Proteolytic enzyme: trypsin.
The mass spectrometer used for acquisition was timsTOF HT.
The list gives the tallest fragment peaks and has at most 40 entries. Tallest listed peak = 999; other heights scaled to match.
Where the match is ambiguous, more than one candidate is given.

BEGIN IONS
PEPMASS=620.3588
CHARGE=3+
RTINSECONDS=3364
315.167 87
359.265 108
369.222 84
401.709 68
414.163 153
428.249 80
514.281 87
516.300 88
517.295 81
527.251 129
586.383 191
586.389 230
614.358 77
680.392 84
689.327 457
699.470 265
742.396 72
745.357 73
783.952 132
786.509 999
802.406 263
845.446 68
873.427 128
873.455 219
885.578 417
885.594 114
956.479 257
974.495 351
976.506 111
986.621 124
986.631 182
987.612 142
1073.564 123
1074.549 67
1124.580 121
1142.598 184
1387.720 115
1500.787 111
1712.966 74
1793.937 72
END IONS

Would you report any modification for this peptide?
No modification to report.

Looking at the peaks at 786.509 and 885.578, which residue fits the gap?
Observed 99.069, residue mass 99.068, matched to valine (V).

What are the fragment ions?
y3 359.265 | y5 586.389 | y6 699.470 | y7 786.509 | y8 885.578 | y9 986.621 | b6 689.327 | b7 802.406 | b7++ 401.709 | b8 873.455 | b9 974.495 | b10 1073.564 | b13 1387.720 | y16-H2O 1712.966 | b9-H2O 956.479 | b14-NH3++ 742.396 | a8 845.446 | parent-H2O+++ 614.358 | internal-SIN 315.167 | internal-PNSD 414.163 | internal-SINL 428.249

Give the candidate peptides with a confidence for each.
KFPNSDLATVSINLLKV
Chance of being right: 99%